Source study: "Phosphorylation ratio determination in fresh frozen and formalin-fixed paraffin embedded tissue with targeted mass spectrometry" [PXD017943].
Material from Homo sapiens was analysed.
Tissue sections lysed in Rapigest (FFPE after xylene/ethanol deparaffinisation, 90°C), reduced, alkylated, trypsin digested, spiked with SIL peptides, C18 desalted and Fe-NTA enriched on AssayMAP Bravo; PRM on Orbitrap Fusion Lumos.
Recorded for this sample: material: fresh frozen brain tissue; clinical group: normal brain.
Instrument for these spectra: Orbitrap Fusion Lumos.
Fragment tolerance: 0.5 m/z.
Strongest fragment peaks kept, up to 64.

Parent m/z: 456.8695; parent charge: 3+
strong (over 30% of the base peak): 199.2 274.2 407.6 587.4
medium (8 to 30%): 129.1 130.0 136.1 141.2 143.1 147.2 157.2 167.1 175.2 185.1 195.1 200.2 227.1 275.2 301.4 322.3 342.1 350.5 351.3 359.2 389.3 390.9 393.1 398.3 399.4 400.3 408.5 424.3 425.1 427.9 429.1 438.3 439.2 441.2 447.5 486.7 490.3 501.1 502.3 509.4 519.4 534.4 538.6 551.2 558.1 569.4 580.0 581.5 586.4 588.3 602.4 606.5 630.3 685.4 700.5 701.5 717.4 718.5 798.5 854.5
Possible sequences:
* SS[Phospho]PYHSQLDVR (70%)
* S[Phospho]SPYHSQLDVR (25%)
Explained peaks for the first candidate: 136.1: immonium Y, 157.2: b(2)-H3PO4 or y(1)-H2O, 175.2: y(1), 227.1: a(2), 274.2: y(2), 359.2: y(6)++, 389.3: y(3), 509.4: y(8)++, 558.1: y(9)++, 630.3: y(5), 717.4: y(6), 718.5: y(6) isotope, 854.5: y(7)